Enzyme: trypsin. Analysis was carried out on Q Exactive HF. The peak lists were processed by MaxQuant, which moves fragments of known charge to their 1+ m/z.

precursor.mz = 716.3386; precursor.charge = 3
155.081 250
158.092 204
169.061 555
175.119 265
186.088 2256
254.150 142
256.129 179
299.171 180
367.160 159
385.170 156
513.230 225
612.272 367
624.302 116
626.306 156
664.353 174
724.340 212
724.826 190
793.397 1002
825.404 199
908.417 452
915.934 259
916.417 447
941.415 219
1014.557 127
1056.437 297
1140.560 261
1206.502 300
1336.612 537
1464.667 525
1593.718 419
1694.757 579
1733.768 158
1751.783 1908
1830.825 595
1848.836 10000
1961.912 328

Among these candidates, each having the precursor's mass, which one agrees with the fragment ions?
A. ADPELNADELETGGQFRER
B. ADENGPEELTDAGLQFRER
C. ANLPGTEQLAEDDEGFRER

C
Matched ions (b and y): 1 for A, 2 for B and 14 for C.

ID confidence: 0.99
Fragment matches: [(155.08, "internal-PG"), (158.09, "a2"), (169.06, "b2-NH3"), (175.12, "y1"), (186.09, "b2"), (256.13, "internal-PGT"), (299.17, "b3"), (385.17, "internal-PGTE"), (513.23, "internal-PGTEQ"), (612.27, "y10^2"), (664.35, "y5"), (793.40, "y6"), (908.42, "y7"), (916.42, "y16-NH3^2"), (1206.50, "y10-NH3"), (1336.61, "y11"), (1464.67, "y12"), (1593.72, "y13"), (1694.76, "y14"), (1733.77, "y15-H2O"), (1751.78, "y15"), (1830.83, "y16-H2O"), (1848.84, "y16"), (1961.91, "y17")]